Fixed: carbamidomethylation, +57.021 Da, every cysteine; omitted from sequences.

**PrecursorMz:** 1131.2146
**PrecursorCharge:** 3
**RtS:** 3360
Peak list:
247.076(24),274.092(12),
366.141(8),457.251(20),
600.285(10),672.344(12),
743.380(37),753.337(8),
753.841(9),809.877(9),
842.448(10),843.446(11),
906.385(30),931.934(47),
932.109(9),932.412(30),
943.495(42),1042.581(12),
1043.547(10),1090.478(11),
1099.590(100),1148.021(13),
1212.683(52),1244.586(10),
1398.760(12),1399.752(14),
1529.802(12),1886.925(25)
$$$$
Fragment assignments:
ion	m/z
b2+	247.076
y5+	457.251
y7+	672.344
y8+	743.380
b13++	753.337
b13++ isotope	753.841
b14++	809.877
y9+	842.448
y9+ isotope	843.446
b8+	906.385
y10+	943.495
y11+	1042.581
b18++	1090.478
y12+	1099.590
y13+	1212.683
y14+	1398.760
y14+ isotope	1399.752
y15+	1529.802
y18+	1886.925
Suggested sequence: MDISEKSDPDHHIIEDMWLGVTVASQGPAGR (90%)
Chemical formula: C145H227N41O49S2 | Backbone bonds with an ion: 14 of 30 | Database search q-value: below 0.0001 | Protein: Integrin alpha-3 (Itga3, Q62470) | Protein's organism: Mus musculus | Measured neutral mass: 3390.622 Da

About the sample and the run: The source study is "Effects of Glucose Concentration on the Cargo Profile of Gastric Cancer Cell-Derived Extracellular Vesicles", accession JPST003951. The specimen is from Mus musculus. The sample: strain: GAN-KP gastric cancer cells; material: extracellular vesicles from conditioned medium. Protease for the digest: trypsin. Instrument used: Q Exactive.